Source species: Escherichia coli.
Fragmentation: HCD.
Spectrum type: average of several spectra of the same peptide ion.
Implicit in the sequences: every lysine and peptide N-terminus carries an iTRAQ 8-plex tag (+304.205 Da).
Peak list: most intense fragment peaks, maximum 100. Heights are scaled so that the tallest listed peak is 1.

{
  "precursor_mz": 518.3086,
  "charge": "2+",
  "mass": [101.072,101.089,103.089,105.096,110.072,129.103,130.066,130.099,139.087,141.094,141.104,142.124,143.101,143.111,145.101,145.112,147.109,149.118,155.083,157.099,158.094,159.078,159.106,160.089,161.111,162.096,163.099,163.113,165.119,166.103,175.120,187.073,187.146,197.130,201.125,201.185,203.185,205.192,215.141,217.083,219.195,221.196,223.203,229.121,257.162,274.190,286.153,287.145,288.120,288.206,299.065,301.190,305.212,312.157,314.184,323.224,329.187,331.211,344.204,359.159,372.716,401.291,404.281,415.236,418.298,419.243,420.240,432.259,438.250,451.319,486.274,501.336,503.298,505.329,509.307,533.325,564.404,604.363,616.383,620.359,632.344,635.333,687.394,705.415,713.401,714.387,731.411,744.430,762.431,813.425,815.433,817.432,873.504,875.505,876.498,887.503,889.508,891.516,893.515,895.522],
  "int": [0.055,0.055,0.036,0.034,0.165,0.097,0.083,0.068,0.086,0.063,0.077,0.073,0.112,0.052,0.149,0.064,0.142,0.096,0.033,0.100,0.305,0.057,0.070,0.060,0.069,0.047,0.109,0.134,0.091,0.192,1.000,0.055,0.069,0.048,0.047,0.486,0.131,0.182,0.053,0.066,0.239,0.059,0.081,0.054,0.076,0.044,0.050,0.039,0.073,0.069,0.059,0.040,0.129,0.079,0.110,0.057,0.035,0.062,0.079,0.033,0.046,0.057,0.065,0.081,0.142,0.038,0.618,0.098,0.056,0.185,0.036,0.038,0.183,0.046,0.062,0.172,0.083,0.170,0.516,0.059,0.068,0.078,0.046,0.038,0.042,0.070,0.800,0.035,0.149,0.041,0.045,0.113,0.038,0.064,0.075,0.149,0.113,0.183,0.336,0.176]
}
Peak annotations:
y1	175.120
y2	274.190
y3	331.211
y4	432.259
y5	503.298
y6	616.383
b1	420.240
b2	533.325
b3	604.363
b4	705.415
b5	762.431
y1-NH3	158.094
y2-NH3	257.162
y3-NH3	314.184
y4-NH3	415.236
y5-NH3	486.274
b5-H2O	744.430
a2	505.329
parent-H2O++	509.307
internal ATGV	329.187
tag ion	305.212
Ranking:
1. DIATGVR (near certain, 99%)
Formula: C37[13C]7H78N13[15N]O14; Explained intensity: 34%; Organism: Escherichia coli